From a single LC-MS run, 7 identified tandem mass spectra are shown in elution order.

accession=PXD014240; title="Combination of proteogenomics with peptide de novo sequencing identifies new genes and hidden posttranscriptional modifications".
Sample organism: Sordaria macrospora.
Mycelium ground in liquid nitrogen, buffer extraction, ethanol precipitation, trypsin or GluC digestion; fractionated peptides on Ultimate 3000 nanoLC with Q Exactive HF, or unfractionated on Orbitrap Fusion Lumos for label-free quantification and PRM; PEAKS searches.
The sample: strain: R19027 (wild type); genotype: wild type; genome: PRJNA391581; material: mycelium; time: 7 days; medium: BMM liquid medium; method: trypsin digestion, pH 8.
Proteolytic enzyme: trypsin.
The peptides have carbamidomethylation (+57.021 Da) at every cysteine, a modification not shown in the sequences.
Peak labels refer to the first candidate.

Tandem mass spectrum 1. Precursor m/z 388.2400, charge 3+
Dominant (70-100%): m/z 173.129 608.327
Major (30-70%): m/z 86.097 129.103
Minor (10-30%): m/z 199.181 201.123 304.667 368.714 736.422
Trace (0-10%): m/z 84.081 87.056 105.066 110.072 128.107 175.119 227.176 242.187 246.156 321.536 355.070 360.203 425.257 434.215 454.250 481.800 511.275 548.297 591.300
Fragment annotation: 608.327 [y6] | 173.129 [a2] | 86.097 [Imm-L/I] | 199.181 [IL-CO internal] | 368.714 [y7^2] | 201.123 [b2] | 304.667 [y6^2] | 736.422 [y7] | 84.081 [Imm-K-NH3] | 242.187 [LK internal] | 511.275 [y5] | 481.800 [y9^2] | 227.176 [IL internal] | 591.300 [y6-NH3] | 175.119 [y1] | 360.203 [y7-NH3^2] | 321.536 [y9^3] | 425.257 [y8^2] | 454.250 [y4] | 110.072 [Imm-H] | 246.156 [y2] | 434.215 [PGAHA internal]
Rank 1: SILLKPGAHAR
Confidence in the match: 99%
Error: -0.0 ppm
Matched intensity: 80%
Residues the ladder does not order: S1-I2, A8-H9

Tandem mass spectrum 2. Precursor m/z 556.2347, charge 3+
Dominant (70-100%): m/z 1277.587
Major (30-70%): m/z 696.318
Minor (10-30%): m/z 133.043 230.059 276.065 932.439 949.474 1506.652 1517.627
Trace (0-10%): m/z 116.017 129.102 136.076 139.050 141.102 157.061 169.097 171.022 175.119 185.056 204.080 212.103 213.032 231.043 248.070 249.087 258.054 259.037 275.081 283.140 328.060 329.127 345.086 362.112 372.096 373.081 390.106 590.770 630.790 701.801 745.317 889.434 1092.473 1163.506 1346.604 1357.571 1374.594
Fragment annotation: 1277.587 [y10] | 696.318 [y5] | 133.043 [a1] | 1506.652 [y12] | 276.065 [b2] | 949.474 [y7] | 932.439 [y7-NH3] | 590.770 [y9^2] | 390.106 [b3] | 1092.473 [y8-NH3] | 175.119 [y1] | 248.070 [a2] | 630.790 [y10-NH3^2] | 258.054 [b2-H2O] | 373.081 [b3-NH3] | 329.127 [PAC internal] | 362.112 [a3] | 745.317 [y12-NH3^2] | 136.076 [Imm-Y] | 372.096 [b3-H2O] | 169.097 [PA internal] | 1374.594 [y11-NH3] | 141.102 [PA-CO internal] | 212.103 [NP internal] | 1163.506 [y9-NH3] | 283.140 [NPA internal]
Rank 1: CDNPACPRPTCYR
Confidence in the match: 99%
Error: +0.8 ppm
Matched intensity: 77%
Residues the ladder does not order: A5-C6, P7-R8, P9-Y12

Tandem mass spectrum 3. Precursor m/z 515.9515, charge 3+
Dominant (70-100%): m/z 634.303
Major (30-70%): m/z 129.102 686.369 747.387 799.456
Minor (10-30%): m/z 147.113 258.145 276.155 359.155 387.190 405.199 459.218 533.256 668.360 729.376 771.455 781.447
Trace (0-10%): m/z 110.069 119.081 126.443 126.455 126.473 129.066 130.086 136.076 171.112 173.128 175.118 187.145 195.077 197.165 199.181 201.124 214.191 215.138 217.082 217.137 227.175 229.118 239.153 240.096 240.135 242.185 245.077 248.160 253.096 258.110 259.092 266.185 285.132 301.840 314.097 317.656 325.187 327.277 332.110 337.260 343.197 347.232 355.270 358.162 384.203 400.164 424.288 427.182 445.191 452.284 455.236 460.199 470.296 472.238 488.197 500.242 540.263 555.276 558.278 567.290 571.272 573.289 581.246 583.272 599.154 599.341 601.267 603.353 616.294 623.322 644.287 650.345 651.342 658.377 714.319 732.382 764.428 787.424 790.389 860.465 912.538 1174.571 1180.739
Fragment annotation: 634.303 [y5] | 747.387 [y6] | 686.369 [b6] | 799.456 [b7] | 129.102 [y1-H2O] | 668.360 [b6-H2O] | 387.190 [y3-H2O] | 533.256 [y4] | 729.376 [y6-H2O] | 276.155 [y2] | 405.199 [y3] | 258.145 [y2-H2O] | 147.113 [y1] | 359.155 [TQE internal] | 781.447 [b7-H2O] | 771.455 [a7] | 658.377 [a6] | 470.296 [b4] | 199.181 [LI-CO internal] | 355.270 [b3] | 173.128 [SL-CO internal] | 445.191 [IDES internal] | 130.086 [y1-NH3] | 599.341 [b5] | 472.238 [LTQE internal] | 229.118 [ID internal] | 488.197 [TQEE internal] | 912.538 [b8] | 187.145 [LT-CO internal] | 860.465 [y7] | 201.124 [SL internal] | 616.294 [y5-H2O] | 215.138 [LT internal] | 245.077 [DE internal] | 227.175 [LI internal] | 337.260 [b3-H2O] | 242.185 [b2] | 325.187 [LTQ-H2O internal] | 358.162 [IDE internal] | 332.110 [DES internal] | 258.110 [QE internal] | 314.097 [DES-H2O internal] | 214.191 [a2] | 327.277 [a3] | 452.284 [b4-H2O] | 343.197 [LTQ internal] | 217.082 [ES internal] | 240.096 [QE-H2O internal] | 259.092 [EE internal] | 317.656 [y5^2]
Rank 1: KLIDESLLTQEEK
Confidence in the match: 99%
Error: +1.9 ppm
Matched intensity: 80%
Residues the ladder does not order: K1-L2

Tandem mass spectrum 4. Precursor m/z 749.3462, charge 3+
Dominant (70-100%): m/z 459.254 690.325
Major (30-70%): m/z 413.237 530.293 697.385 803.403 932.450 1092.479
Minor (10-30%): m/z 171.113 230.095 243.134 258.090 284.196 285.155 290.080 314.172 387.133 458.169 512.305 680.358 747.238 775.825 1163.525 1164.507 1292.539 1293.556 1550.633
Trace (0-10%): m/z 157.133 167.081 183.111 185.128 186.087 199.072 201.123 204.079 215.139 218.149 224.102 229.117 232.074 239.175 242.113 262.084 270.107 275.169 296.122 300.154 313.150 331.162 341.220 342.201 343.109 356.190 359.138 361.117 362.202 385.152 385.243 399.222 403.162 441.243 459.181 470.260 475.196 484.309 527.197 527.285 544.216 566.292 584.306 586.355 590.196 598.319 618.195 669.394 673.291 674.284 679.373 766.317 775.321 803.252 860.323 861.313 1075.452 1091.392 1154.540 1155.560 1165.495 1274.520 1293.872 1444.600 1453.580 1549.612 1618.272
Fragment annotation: 459.254 [y5] | 690.325 [y7] | 803.403 [y8] | 1092.479 [y10] | 530.293 [y6] | 932.450 [y9] | 413.237 [b4] | 697.385 [b7] | 387.133 [PCE internal] | 747.238 [PCEACE internal] | 458.169 [PCEA internal] | 258.090 [PC internal] | 1163.525 [y11] | 512.305 [b5] | 290.080 [CE internal] | 171.113 [b2] | 285.155 [VGQ internal] | 284.196 [b3] | 243.134 [LE internal] | 230.095 [PC-CO internal] | 314.172 [ALE internal] | 680.358 [b7-NH3] | 1292.539 [y12] | 361.117 [CEA internal] | 313.150 [APSG internal] | 399.222 [LEVG internal] | 232.074 [AC internal] | 362.202 [y4] | 275.169 [y3] | 618.195 [PCEAC internal] | 385.243 [a4] | 186.087 [GQ internal] | 185.128 [AL internal] | 342.201 [LEV internal] | 215.139 [LE-CO internal] | 775.321 [y14^2] | 673.291 [y7-NH3] | 441.243 [y5-H2O] | 766.317 [y14-H2O^2] | 229.117 [EV internal] | 669.394 [a7] | 484.309 [a5] | 403.162 [CEL internal] | 1154.540 [b11] | 679.373 [b7-H2O] | 204.079 [AC-CO internal] | 1075.452 [y10-NH3] | 262.084 [CE-CO internal] | 224.102 [PSG-H2O internal] | 157.133 [AL-CO internal] | 218.149 [y2] | 242.113 [PSG internal] | 385.152 [CEL-H2O internal] | 201.123 [y2-NH3]
Rank 1: VALEVGQPCEACELCAPSGAK
Confidence in the match: 99%
Error: -0.4 ppm
Matched intensity: 83%
Residues the ladder does not order: V1-A2, G6-Q7, P8-C9, A20-K21

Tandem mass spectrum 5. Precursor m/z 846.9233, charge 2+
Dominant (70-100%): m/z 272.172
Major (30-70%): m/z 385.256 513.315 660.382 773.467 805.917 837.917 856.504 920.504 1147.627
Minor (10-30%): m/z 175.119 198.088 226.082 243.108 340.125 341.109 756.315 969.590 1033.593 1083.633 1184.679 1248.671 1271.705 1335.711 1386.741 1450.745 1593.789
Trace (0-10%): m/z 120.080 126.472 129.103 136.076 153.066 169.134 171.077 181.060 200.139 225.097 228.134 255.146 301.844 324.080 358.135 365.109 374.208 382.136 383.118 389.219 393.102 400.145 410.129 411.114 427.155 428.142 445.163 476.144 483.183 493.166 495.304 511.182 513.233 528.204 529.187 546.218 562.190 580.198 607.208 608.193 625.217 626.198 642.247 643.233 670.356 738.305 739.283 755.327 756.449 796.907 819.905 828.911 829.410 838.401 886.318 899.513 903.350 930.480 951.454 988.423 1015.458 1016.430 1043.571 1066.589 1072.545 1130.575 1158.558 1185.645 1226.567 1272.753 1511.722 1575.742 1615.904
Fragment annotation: 272.172 [y2] | 660.382 [y5] | 773.467 [y6] | 856.504 [y7-CH4SO] | 920.504 [y7] | 837.917 [precursor-H2O^2] | 385.256 [y3] | 1147.627 [y9] | 513.315 [y4] | 1083.633 [y9-CH4SO] | 756.315 [b7-NH3] | 969.590 [y8-CH4SO] | 1033.593 [y8] | 341.109 [b3-NH3] | 1386.741 [y12-CH4SO] | 1271.705 [y11-CH4SO] | 1335.711 [y11] | 1450.745 [y12] | 226.082 [b2-NH3] | 1184.679 [y10-CH4SO] | 175.119 [y1] | 340.125 [b3-H2O] | 1248.671 [y10] | 243.108 [b2] | 428.142 [b4-NH3] | 255.146 [y2-NH3] | 225.097 [b2-H2O] | 358.135 [b3] | 838.401 [precursor-NH3^2] | 903.350 [b8-NH3] | 120.080 [Imm-F] | 755.327 [b7-H2O] | 643.233 [b6-NH3] | 427.155 [b4-H2O] | 529.187 [b5-NH3] | 528.204 [b5-H2O] | 642.247 [b6-H2O] | 389.219 [LFQ internal] | 228.134 [NL internal] | 546.218 [b5] | 200.139 [NL-CO internal] | 495.304 [y4-H2O] | 445.163 [b4] | 1016.430 [b9-NH3] | 1015.458 [b9-H2O] | 374.208 [LM[+15.9949]L internal]
Rank 1: QNDSTNLM[+15.9949]LFQIPR
Confidence in the match: 99%
Error: +1.1 ppm
Matched intensity: 78%
Residues the ladder does not order: Q1-N2

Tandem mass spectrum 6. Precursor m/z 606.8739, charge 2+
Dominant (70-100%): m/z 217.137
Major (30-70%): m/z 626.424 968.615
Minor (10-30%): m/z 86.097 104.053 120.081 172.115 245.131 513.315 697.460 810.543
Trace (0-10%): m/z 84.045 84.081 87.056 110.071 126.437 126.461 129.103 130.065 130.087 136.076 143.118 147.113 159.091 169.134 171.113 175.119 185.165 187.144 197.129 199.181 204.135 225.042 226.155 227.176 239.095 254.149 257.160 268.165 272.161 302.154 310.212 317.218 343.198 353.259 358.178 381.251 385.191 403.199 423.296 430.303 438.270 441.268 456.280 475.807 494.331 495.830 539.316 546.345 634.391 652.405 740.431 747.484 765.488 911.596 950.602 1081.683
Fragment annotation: 217.137 [a2] | 968.615 [y10] | 626.424 [y6] | 86.097 [Imm-L/I] | 245.131 [b2] | 697.460 [y7] | 104.053 [Imm-M] | 810.543 [y8] | 317.218 [y3] | 430.303 [y4] | 310.212 [PVI internal] | 254.149 [IGT-H2O internal] | 204.135 [y2] | 129.103 [y1-H2O] | 950.602 [y10-H2O] | 197.129 [PV internal] | 423.296 [PVIL internal] | 385.191 [b4-H2O] | 302.154 [b3] | 272.161 [IGT internal] | 268.165 [APV internal] | 911.596 [y9] | 381.251 [LAPV internal] | 475.807 [y10-H2O^2] | 147.113 [y1] | 143.118 [IG-CO internal] | 403.199 [b4] | 343.198 [GTLA internal] | 84.081 [Imm-K-NH3] | 199.181 [IL-CO internal] | 171.113 [IG internal] | 227.176 [IL internal] | 169.134 [PV-CO internal] | 130.087 [y1-NH3]
Rank 1: MIGTLAPVILGK
Confidence in the match: 99%
Error: +1.7 ppm
Matched intensity: 77%
Residues the ladder does not order: M1-I2, P7-V8

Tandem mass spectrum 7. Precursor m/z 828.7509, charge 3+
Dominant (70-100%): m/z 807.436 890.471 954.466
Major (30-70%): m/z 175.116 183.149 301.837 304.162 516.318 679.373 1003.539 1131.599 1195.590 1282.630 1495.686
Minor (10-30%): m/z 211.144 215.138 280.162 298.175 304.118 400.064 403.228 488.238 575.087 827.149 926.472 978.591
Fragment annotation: 954.466 [y7] | 807.436 [y6] | 890.471 [y7-CH4SO] | 183.149 [PI-CO internal] | 679.373 [y5] | 1282.630 [y11] | 1195.590 [y10] | 516.318 [y4] | 304.162 [y2] | 175.116 [y1] | 926.472 [b9] | 215.138 [a2] | 403.228 [y3] | 211.144 [PI internal] | 280.162 [PIS-H2O internal] | 298.175 [PIS internal]
Rank 1: LEDGTPISLFESGAIM[+15.9949]QYLVER
Confidence in the match: 90%
Error: +2.2 ppm
Matched intensity: 71%
Residues the ladder does not order: L1-L9, F10-E11, G13-I15